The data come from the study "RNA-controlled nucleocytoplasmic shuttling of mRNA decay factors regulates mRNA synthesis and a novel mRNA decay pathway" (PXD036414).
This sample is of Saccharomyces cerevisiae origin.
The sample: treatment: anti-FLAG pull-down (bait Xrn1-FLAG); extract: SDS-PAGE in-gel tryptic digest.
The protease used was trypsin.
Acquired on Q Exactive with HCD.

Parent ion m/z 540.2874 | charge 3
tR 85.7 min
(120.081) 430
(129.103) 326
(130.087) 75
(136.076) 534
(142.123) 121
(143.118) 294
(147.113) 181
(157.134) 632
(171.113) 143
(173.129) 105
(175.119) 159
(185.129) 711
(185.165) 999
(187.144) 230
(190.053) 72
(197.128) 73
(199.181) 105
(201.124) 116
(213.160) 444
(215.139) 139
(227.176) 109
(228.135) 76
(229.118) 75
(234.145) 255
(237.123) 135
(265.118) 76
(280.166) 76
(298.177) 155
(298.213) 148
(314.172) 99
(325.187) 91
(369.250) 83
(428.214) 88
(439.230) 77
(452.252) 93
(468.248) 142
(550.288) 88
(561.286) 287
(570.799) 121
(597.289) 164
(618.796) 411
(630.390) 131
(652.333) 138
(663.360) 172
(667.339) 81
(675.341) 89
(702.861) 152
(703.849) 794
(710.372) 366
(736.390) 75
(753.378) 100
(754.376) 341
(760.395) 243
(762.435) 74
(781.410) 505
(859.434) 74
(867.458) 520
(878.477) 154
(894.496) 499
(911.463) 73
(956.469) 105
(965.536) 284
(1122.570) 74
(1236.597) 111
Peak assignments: y1-H2O at 129.103, y1-NH3 at 130.087, immonium Y at 136.076, y1 at 147.113, a2 at 187.144, b2-H2O at 197.128, b2 at 215.139, y2 at 234.145, b3-H2O at 298.177, b5 at 550.288, y10^2+ at 570.799, y11^2+ at 652.333, y12^2+ at 702.861, y13^2+ at 753.378, b7-H2O at 760.395, y8 at 956.469, y10-H2O at 1122.570
Rank 1: LTTYALDHIDIESK - 0.90
Intensity explained: 21%
Backbone bonds with an ion: 8 of 13
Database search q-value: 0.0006
Taxon: Saccharomyces cerevisiae
Residues the ladder does not order: D7-E12